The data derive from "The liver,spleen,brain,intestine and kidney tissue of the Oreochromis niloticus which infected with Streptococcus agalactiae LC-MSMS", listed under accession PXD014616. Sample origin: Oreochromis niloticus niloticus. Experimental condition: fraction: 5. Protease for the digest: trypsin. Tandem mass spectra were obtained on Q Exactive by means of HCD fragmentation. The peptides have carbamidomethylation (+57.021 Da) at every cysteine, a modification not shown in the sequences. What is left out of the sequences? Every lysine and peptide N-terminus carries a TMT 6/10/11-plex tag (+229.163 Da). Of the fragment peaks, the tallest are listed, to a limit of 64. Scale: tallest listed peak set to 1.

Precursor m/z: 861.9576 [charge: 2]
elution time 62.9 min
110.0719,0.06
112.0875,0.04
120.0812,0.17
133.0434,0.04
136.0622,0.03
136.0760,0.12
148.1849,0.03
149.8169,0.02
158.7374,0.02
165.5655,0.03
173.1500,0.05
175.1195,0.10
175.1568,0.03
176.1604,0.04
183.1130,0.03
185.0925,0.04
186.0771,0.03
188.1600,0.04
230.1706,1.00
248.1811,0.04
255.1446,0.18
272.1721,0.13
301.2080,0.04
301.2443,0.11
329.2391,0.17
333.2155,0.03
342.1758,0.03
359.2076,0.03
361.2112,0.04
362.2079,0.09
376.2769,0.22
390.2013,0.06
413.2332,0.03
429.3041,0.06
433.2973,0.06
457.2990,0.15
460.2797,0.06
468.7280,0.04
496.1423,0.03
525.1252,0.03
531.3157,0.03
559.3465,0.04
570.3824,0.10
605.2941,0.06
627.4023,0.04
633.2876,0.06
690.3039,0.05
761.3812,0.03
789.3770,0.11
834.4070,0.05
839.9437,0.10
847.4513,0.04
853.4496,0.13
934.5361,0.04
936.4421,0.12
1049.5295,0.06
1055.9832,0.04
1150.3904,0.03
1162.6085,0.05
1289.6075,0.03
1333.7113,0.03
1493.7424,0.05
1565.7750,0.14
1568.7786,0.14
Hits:
* CNEGVFLLTTSPR (prob. 0.99)
Formula: C72[13C]4H124N19[15N]O23S
Mass error: +1.9 ppm
Intensity explained: 51%
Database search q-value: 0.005
From protein: Splicing factor proline/glutamine-rich (SFPQ, A0A669EHE7)
Residues: 417-429
Neutral mass: 1721.901 Da
Order not shown by the fragments: N2-E3
Ion assignments:
230.1706: whole tag
255.1446: y(2)-NH3
120.0812: F immonium
853.4496: parent-NH3^2+
272.1721: y(2)
936.4421: b(6)
789.3770: b(5)
175.1195: y(1)
362.2079: a(1)
390.2013: b(1)
605.2941: a(3)
633.2876: b(3)
1049.5295: b(7)
1162.6085: b(8)
690.3039: b(4)
133.0434: C(cam) immonium
934.5361: y(8)
112.0875: R-NH3 immonium
342.1758: y(3)-NH3
1333.7113: y(12)
761.3812: a(5)
359.2076: y(3)